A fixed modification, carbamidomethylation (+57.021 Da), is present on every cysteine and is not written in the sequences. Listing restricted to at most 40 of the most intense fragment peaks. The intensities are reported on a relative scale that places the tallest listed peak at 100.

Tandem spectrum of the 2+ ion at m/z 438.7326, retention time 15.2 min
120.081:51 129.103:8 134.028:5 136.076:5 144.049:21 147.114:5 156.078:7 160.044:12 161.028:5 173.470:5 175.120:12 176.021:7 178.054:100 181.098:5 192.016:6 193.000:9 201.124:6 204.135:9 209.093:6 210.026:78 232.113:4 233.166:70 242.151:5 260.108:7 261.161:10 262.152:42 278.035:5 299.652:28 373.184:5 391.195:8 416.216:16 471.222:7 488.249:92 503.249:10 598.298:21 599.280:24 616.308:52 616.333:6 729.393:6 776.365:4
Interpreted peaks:
m/z 488.25: y4
m/z 233.17: a2
m/z 616.31: y5
m/z 120.08: immonium F
m/z 262.15: y2
m/z 299.65: y5-H2O++
m/z 599.28: y5-NH3
m/z 175.12: y1
m/z 261.16: b2
m/z 391.20: y3
m/z 471.22: y4-NH3
m/z 729.39: y6
m/z 373.18: y3-H2O
m/z 242.15: int. IQ
Ranked matches:
1. FIQPESR (secure)
Mods: none
Molecular formula: C39H61N11O12
Theoretical neutral mass: 875.4501 Da
Mass error: +0.6 ppm
Explained intensity: 53%
Bond coverage: 6 of 6
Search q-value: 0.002
Species: Kuenenia stuttgartiensis
Specificity: one end was not made by the enzyme
Residues whose order the peaks leave open: none

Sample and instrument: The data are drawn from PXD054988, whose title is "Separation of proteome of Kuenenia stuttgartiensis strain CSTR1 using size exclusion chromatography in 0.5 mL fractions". Sample source (organism): Candidatus Kuenenia stuttgartensis. Cleavage enzyme: trypsin. MS instrument: Orbitrap Fusion | fragmentation: HCD.